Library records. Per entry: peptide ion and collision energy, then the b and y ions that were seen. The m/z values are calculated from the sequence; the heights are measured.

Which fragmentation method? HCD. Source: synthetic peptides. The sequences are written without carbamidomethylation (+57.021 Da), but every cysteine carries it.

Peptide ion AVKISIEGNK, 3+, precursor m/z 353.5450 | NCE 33
131.081	12	y2^2
147.113	90	y1
171.113	51	b2
261.156	31	y2
280.656	6	y5^2
299.208	12	b3
318.177	84	y3
412.292	27	b4
444.761	14	y8^2
447.220	100	y4
499.324	59	b5
560.304	22	y5
647.336	46	y6
760.420	40	y7

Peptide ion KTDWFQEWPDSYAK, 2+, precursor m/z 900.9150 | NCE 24
147.113	20	y1
218.150	26	y2
230.150	12	b2
345.177	36	b3
381.213	12	y3
468.245	50	y4
531.256	26	b4
678.325	26	b5
680.325	100	y6
806.383	11	b6
827.862	11	b13^2
836.868	9	y13^2
866.404	54	y7
935.426	41	b7
995.447	30	y8
1121.505	54	b8
1123.505	29	y9
1270.574	44	y10
1333.585	36	b10
1420.617	8	b11
1456.653	23	y11
1571.680	22	y12
1583.680	16	b12
1654.717	20	b13
1672.728	22	y13

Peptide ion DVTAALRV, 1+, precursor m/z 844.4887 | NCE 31
215.103	8	b2
274.187	7	y2
316.150	16	b3
387.187	26	b4
387.271	5	y3
458.225	47	b5
458.309	5	y4
529.346	5	y5
571.309	10	b6
630.393	21	y6
727.410	28	b7
729.462	100	y7

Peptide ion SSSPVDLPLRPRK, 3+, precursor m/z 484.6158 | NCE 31
147.113	2	y1
175.071	10	b2
383.756	3	y6^2
400.267	1	y3
440.298	44	y7^2
497.811	35	y8^2
547.346	37	y9^2
595.872	100	y10^2
639.388	49	y11^2
682.904	7	y12^2

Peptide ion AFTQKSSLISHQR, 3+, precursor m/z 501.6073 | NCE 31
175.119	11	y1
219.113	25	b2
220.622	11	y3^2
264.138	15	y4^2
303.178	13	y2
320.160	6	b3
320.680	11	y5^2
432.235	2	b8^2
440.236	25	y3
464.254	11	y8^2
527.268	100	y4
528.301	36	y9^2
592.331	9	y10^2
640.353	34	y5
642.855	64	y11^2
663.346	2	b6
716.389	9	y12^2
750.378	9	b7
753.437	8	y6
840.469	11	y7
863.462	15	b8
927.501	23	y8
1055.596	8	y9

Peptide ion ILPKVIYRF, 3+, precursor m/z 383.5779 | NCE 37
166.086	8	y1
227.175	4	b2
322.187	5	y2
413.253	5	y6^2
461.779	3	y7^2
485.251	18	y3
598.335	47	y4
697.403	100	y5
825.498	43	y6
922.551	5	y7

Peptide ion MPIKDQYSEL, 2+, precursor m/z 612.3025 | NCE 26
132.102	24	y1
229.101	8	b2
261.145	10	y2
342.185	17	b3
348.177	10	y3
438.718	7	b7^2
470.280	5	b4
482.234	14	b8^2
511.240	4	y4
546.782	100	y9^2
713.365	9	b6
876.428	35	b7
882.420	26	y7
963.460	43	b8
995.504	19	y8
1092.557	88	y9

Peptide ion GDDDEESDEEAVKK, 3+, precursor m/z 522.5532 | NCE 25
147.113	2	y1
173.056	18	b2
275.208	2	y2
288.083	6	b3
403.110	2	b4
409.716	1	y7^2
445.313	2	y4
453.232	8	y8^2
517.754	15	y9^2
574.356	2	y5
582.275	19	y10^2
639.788	30	y11^2
697.302	100	y12^2
703.398	2	y6
754.815	2	y13^2
818.425	1	y7
905.457	3	y8
1034.500	1	y9

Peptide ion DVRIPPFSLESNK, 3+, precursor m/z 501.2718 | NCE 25
147.113	4	y1
215.103	2	b2
242.648	2	b4^2
261.156	3	y2
291.174	100	b5^2
295.661	11	y5^2
339.177	17	y6^2
339.700	76	b6^2
348.188	14	y3
371.204	4	b3
413.235	17	b7^2
456.751	22	b8^2
461.237	2	y8^2
477.230	45	y4
484.288	52	b4
509.764	19	y9^2
513.293	3	b9^2
577.814	2	b10^2
581.341	7	b5
590.314	31	y5
644.356	7	y11^2
677.346	78	y6
678.351	24	b12^2
824.415	22	y7
825.462	23	b7
912.494	12	b8
921.468	10	y8

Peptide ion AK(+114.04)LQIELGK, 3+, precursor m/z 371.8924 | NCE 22
147.113	16	y1
204.134	50	y2
278.166	19	b4^2
280.176	12	y5^2
314.182	45	b2
317.218	77	y3
344.205	4	y6^2
400.747	15	y7^2
427.266	18	b3
446.261	100	y4
484.282	4	b8^2
555.325	64	b4
559.345	100	y5
668.409	17	b5
687.404	23	y6
800.488	11	y7

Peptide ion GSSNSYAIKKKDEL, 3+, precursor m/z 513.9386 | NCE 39
132.102	31	y1
145.061	100	b2
232.093	1	b3
261.145	5	y2
346.136	2	b4
376.171	3	y3
380.732	20	y6^2
433.168	2	b5
437.274	17	y7^2
472.792	47	y8^2
504.266	73	y4
554.324	42	y9^2
597.840	74	y10^2
632.361	90	y5
654.862	38	y11^2
698.378	41	y12^2
760.456	91	y6
873.540	45	y7
944.578	48	y8
1107.641	14	y9
1194.673	7	y10

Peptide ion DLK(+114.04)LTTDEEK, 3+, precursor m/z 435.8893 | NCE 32
147.113	64	y1
229.118	31	b2
276.155	47	y2
405.198	36	y3
471.256	82	b3
520.225	67	y4
539.275	9	y8^2
584.340	14	b4
621.273	100	y5
722.320	83	y6
835.404	20	y7

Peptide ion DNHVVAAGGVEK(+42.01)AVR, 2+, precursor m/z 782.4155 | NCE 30
175.119	7	y1
274.187	1	y2
345.224	2	y3
367.136	98	b3
466.204	61	b4
515.330	6	y4
565.273	25	b5
636.310	15	b6
644.373	4	y5
667.881	8	y13^2
707.347	8	b7
724.902	1	y14^2
743.441	1	y6
764.369	3	b8
800.462	8	y7
857.484	36	y8
928.521	38	y9
999.558	69	y10
1098.627	100	y11
1197.695	26	y12

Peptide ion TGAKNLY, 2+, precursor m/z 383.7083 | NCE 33
159.076	42	b2
182.081	100	y1
230.114	7	b3
295.165	6	y2
358.208	13	b4
409.208	4	y3
472.251	61	b5
537.303	15	y4
585.336	18	b6
608.340	8	y5
665.362	15	y6